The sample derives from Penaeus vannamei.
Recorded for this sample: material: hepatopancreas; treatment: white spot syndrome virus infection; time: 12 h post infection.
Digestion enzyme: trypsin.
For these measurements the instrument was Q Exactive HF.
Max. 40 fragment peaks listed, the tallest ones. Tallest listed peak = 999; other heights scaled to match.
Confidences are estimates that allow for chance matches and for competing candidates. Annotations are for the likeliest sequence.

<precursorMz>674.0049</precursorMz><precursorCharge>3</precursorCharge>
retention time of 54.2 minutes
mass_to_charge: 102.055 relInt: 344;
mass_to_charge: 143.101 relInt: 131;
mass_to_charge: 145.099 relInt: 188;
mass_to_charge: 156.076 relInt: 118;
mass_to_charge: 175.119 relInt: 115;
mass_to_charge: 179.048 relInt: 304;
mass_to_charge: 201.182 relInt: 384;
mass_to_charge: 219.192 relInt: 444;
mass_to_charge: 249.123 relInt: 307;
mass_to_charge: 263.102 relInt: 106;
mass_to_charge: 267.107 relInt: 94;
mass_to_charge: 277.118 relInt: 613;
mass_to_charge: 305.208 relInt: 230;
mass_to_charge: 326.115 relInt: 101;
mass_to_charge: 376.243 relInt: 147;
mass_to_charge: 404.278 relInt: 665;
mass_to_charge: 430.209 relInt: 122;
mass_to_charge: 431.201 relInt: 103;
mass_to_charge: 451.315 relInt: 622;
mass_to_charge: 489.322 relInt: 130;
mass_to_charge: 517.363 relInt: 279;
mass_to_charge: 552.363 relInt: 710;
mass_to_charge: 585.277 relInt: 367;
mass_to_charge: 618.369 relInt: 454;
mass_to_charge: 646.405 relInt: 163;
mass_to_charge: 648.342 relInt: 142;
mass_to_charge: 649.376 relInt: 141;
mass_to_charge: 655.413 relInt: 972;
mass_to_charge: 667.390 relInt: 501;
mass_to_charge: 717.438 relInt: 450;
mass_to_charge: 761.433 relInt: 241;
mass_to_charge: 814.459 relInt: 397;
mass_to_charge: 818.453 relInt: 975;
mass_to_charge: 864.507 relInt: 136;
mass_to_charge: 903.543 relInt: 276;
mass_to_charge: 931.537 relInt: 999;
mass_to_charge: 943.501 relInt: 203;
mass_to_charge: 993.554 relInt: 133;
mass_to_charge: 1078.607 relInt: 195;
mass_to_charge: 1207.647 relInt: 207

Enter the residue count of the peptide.
Number of residues: 16.

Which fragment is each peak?
156.076: y1 +H
431.201: y3 +FQ
585.277: y5 +PG
376.243: b1 +(+304.21)-A
489.322: b2 +I
618.369: b3 +E
717.438: b4 +V
864.507: b5 +F
993.554: b6 +E
267.107: y2-NH3
102.055: immonium E
305.208: intact tag

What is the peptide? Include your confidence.
(+304.21)-AIEVFEEAAGNPGFQH
How sure: near certain
Alternatives: n/a

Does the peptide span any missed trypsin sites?
There are none.

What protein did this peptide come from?
Xanthine dehydrogenase (C7M84_013571, A0A3R7NW33), residues 305 to 320.